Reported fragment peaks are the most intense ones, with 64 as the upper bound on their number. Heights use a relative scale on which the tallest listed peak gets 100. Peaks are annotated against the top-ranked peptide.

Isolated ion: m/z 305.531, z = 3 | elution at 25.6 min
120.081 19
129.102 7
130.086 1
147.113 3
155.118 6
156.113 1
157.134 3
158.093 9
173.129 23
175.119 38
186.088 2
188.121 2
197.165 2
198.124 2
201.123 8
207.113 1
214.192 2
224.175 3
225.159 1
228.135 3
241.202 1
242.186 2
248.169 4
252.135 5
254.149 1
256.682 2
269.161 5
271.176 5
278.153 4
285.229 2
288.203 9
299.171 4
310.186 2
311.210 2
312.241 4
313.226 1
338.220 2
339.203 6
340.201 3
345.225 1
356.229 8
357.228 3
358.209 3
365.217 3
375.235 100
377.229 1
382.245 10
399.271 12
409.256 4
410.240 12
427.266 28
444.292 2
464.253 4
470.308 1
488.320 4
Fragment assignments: 158.093 [y1-NH3+]; 173.129 [int(IS-CO)]; 175.119 [y1+]; 186.088 [int(NA)]; 188.121 [y3++]; 201.123 [int(IS)]; 214.192 [a2+]; 224.175 [b2-H2O+]; 225.159 [b2-NH3+]; 228.135 [int(LN)]; 242.186 [b2+]; 271.176 [y2-NH3+]; 288.203 [y2+]; 299.171 [int(LNA)]; 338.220 [b3-H2O+]; 339.203 [b3-NH3+]; 356.229 [b3+]; 357.228 [y3-H2O+]; 358.209 [y3-NH3+]; 375.235 [y3+]; 399.271 [a4+]; 409.256 [b4-H2O+]; 410.240 [b4-NH3+]; 427.266 [b4+]; 470.308 [y4-H2O+]; 488.320 [y4+]
First choice: KLNAISLR
Match confidence: 99%
Other possibilities: n/a
Modified residues: none
Backbone bonds with an ion: 6 of 7
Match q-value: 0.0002
Precursor neutral mass: 913.571 Da

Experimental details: Recorded for this sample: organism: Metallosphaera javensis; material: whole cells; treatment: none (host monoculture). Peptides were generated by digestion with trypsin. For these measurements the instrument was Orbitrap Exploris 480 and fragmentation was done by HCD.